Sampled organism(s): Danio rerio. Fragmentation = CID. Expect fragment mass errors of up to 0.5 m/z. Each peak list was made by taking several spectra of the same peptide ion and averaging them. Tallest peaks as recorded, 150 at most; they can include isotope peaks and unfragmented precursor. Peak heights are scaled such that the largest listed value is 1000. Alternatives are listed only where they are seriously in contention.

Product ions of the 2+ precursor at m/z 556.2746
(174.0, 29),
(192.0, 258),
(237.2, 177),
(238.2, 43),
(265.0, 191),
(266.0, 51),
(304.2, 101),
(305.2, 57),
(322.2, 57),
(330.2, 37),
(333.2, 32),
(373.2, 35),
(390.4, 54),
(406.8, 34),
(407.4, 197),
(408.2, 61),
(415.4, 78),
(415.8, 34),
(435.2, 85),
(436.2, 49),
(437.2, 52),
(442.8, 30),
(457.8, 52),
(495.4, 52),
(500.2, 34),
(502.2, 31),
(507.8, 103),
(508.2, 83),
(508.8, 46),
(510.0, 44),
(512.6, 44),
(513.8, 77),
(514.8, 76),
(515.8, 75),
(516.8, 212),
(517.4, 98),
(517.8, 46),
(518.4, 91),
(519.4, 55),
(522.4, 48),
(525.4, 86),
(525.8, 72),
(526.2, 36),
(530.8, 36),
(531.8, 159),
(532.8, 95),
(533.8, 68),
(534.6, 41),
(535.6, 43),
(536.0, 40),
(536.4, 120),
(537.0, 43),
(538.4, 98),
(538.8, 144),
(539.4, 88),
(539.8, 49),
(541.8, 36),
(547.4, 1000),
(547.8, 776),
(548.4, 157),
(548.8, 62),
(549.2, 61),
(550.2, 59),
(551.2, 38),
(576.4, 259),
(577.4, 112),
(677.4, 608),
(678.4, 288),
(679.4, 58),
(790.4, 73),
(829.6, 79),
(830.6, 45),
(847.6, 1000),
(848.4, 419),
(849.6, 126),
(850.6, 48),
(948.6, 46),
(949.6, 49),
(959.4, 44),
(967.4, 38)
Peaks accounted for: 390.4 [y3] | 576.4 [y4] | 677.4 [y5] | 847.6 [y7] | 322.2 [b3] | 435.2 [b4] | 536.4 [b5] | 829.6 [y7-H2O] | 304.2 [b3-H2O] | 237.2 [a2] | 547.4 [parent-H2O 2+] | 577.4 [y4 isotope] | 678.4 [y5 isotope] | 848.4 [y7 isotope]
Candidate: YTGLTWQDK
Reliability: secure
Calculated monoisotopic mass: 1110.5346 Da
Bond coverage: 5 of 8